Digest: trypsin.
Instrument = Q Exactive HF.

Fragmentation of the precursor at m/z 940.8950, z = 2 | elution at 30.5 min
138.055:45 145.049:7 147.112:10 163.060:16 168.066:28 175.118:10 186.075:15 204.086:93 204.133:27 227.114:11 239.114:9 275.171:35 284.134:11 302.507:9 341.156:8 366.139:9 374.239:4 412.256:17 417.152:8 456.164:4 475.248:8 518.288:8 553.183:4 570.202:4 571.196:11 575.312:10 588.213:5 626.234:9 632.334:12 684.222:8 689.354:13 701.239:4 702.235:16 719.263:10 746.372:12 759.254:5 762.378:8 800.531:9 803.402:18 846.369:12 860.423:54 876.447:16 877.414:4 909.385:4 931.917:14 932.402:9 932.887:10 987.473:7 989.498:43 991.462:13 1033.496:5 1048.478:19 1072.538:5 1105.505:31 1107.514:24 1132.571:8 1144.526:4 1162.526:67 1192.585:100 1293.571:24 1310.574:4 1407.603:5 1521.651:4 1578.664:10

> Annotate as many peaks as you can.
{"147.112": "y1", "204.133": "y2", "275.171": "y3", "374.239": "y4", "417.152": "b6", "456.164": "b7-H2O", "518.288": "y6", "570.202": "b8-H2O", "571.196": "b8-NH3", "575.312": "y7", "588.213": "b8", "632.334": "y8", "689.354": "y9", "701.239": "b9-H2O", "702.235": "b9-NH3", "719.263": "b9", "746.372": "y10", "759.254": "b10-NH3", "803.402": "y11", "860.423": "y12", "991.462": "y13", "1048.478": "y14", "1105.505": "y15", "1144.526": "y16-H2O", "1162.526": "y16", "1293.571": "y17", "1407.603": "y18", "1521.651": "y20", "1578.664": "y21"}

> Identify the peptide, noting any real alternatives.
1) GGGMGGGNMGGGMGGGGGGGSVAGK, 99%

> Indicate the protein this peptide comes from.
RRM domain-containing protein (A0A7M7QUH8), residues 525 to 549 (not unique: other genes encoding it, 3).

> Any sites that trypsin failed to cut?
No missed cleavages.